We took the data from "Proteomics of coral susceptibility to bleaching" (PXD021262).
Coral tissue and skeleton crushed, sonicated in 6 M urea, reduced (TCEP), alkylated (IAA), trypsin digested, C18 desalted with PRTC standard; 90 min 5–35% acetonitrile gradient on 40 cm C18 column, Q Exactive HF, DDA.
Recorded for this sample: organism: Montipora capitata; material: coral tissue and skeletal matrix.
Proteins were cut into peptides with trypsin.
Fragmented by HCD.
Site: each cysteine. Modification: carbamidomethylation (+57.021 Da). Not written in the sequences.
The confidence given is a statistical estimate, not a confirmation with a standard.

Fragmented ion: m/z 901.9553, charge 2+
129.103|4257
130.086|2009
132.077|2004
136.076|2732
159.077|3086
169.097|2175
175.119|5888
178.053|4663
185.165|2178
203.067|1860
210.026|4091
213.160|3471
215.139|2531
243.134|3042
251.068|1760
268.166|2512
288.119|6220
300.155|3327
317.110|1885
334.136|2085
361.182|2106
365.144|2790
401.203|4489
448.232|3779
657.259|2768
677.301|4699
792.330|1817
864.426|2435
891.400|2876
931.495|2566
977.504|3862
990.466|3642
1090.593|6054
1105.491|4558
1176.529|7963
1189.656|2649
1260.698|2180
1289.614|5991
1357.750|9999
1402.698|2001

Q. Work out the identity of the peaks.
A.
y1 +R	175.119
y3 +SW	448.232
y5 +ND	677.301
y6 +D	792.330
y7 +V	891.400
y8 +V	990.466
y9 +D	1105.491
y10 +A	1176.529
y11 +L	1289.614
y12 +L	1402.698
b2 +TG	159.077
b3 +E	288.119
b4 +L	401.203
int DS	203.067
int EL-CO	215.139
int EL	243.134
int GEL	300.155
int NDS	317.110

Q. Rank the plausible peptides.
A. TGELLLADVVDNDSWR
Certainty: firm, 99%